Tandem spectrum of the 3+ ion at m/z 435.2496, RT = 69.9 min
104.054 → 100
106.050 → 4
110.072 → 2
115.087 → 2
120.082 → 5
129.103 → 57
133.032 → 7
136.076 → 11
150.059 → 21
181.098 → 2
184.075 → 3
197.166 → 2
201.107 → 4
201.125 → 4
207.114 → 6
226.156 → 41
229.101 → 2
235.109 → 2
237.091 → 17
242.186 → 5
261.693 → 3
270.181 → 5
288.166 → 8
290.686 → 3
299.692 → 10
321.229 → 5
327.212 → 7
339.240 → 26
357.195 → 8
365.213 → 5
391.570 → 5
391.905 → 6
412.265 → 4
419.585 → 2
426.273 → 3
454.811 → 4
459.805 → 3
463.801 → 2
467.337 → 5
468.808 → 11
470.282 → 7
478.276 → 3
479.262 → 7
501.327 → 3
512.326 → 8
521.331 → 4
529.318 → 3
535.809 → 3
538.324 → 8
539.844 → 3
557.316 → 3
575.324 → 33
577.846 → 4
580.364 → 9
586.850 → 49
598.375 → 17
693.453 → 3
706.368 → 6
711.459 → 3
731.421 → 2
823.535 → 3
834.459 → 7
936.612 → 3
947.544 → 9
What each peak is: 104.054 -> imm(M), 150.059 -> y1+, 201.107 -> a2+, 201.125 -> IS internal, 226.156 -> PK internal, 229.101 -> b2+, 237.091 -> y2+, 242.186 -> KI internal, 288.166 -> y5++, 290.686 -> b5-H2O++, 299.692 -> b5++, 339.240 -> PKI internal, 357.195 -> b3+, 365.213 -> b6++, 391.570 -> y10+++, 391.905 -> y10+++ iso1, 426.273 -> PKIS internal, 467.337 -> PKIK internal, 470.282 -> b4+, 478.276 -> y4+, 501.327 -> KIKM internal, 529.318 -> y9-H2O++, 538.324 -> y9++, 557.316 -> y5-H2O+, 575.324 -> y5+, 577.846 -> b10++, 580.364 -> b5-H2O+, 586.850 -> y10++, 598.375 -> b5+, 706.368 -> y6+, 834.459 -> y7+, 947.544 -> y8+
Top hit: MPKIKMPKISM
ID confidence: 99%
Other possibilities: n/a
PTMs: none | Precursor error: +3.4 ppm | Explained intensity: 70% | Backbone bonds with an ion: 9 of 10 | Taxon: Homo sapiens | Neutral mass: 1302.727 Da | Order not shown by the fragments: K8-I9

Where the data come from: The analysed material came from Homo sapiens. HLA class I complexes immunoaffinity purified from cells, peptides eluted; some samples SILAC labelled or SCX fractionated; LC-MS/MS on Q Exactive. Sample details: material: cells; extract: HLA class I bound peptides (immunoprecipitation); method: Q Exactive. Fragmentation was carried out by HCD.